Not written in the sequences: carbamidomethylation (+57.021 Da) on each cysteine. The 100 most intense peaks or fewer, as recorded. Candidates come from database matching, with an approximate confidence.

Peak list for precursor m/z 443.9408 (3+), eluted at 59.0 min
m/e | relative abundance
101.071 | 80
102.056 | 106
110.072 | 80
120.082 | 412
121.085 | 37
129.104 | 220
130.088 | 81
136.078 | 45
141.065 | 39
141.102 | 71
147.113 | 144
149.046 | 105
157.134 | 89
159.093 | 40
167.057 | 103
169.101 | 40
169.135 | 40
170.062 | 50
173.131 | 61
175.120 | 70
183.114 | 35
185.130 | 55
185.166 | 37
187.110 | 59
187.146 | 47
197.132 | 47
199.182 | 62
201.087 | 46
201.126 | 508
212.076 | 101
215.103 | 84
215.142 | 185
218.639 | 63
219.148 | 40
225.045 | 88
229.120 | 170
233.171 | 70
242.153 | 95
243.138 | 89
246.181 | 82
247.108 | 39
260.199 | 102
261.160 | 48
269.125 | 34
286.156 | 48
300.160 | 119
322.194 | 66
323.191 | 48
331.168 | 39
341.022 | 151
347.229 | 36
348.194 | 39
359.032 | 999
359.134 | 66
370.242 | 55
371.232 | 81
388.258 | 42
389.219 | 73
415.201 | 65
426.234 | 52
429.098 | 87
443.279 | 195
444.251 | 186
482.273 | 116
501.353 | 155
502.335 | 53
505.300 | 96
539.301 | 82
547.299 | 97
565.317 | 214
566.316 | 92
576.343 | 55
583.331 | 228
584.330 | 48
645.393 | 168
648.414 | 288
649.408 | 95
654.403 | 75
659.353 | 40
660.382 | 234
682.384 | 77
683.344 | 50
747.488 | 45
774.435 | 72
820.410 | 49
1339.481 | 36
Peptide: ERPVTVFLQLK (99%)
Mods: none
Mass error: +14.2 ppm
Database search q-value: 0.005
From protein: Nuclear factor NF-kappa-B p100 subunit (NFKB2, Q00653)
Protein positions: 300-310
Peptide ends: one end was not made by the enzyme
Stretches of unproven order: E1-R2, P3-V4, F7-L8
Matched peaks: 101.07 Q immonium | 102.06 a1 | 120.08 F immonium | 121.09 F immonium iso1 | 129.10 y1-H2O | 130.09 y1-NH3 | 147.11 y1 | 260.20 y2 | 269.13 b2-NH3 | 286.16 b2 | 348.19 int(TVF) | 371.23 y3-NH3 | 388.26 y3 | 389.22 int(FLQ) | 482.27 b4 | 565.32 b5-H2O | 566.32 b5-H2O iso1 | 583.33 b5 | 584.33 b5 iso1 | 648.41 y5 | 654.40 a6 | 682.38 b6 | 747.49 y6

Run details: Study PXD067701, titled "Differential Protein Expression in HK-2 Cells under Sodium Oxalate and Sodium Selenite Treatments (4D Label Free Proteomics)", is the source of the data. The sample was taken from Homo sapiens. Experimental condition: strain: HK-2; material: cells. Proteins were cut into peptides with trypsin. Tandem mass spectra were obtained on Q Exactive by means of HCD fragmentation.